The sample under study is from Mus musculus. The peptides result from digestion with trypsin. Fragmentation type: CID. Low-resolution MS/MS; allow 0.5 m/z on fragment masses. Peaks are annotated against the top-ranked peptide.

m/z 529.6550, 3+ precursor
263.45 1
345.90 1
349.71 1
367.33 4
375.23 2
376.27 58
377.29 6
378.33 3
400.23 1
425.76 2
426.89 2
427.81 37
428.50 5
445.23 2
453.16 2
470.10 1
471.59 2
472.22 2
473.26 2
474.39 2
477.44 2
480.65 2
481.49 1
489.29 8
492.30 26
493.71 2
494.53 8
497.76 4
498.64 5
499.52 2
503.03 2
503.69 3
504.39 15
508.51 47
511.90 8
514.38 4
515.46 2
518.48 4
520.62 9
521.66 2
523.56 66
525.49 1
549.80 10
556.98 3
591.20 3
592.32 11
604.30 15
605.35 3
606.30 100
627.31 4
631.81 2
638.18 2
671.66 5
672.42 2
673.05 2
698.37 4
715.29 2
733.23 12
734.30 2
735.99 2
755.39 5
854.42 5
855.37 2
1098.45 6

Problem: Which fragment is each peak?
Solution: 367.33 y4^2 | 376.27 y1 | 377.29 y1 isotope | 427.81 b8^2 | 445.23 y6^2 | 489.29 y2 | 492.30 b9^2 | 523.56 p-H2O^3 | 549.80 b10^2 or y9-H2O^2 | 604.30 y3 | 605.35 y3 isotope | 606.30 b11^2 | 627.31 b5 | 698.37 b6 | 715.29 y4-H2O | 733.23 y4 | 734.30 y4 isotope | 755.39 b7 | 854.42 b8 | 855.37 b8 isotope | 1098.45 b10

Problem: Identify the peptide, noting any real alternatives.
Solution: (tmt)-LGAGVAGVEDIK(tmt) [firm]

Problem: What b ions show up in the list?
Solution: b5, b6, b7, b8, b9, b10 and b11.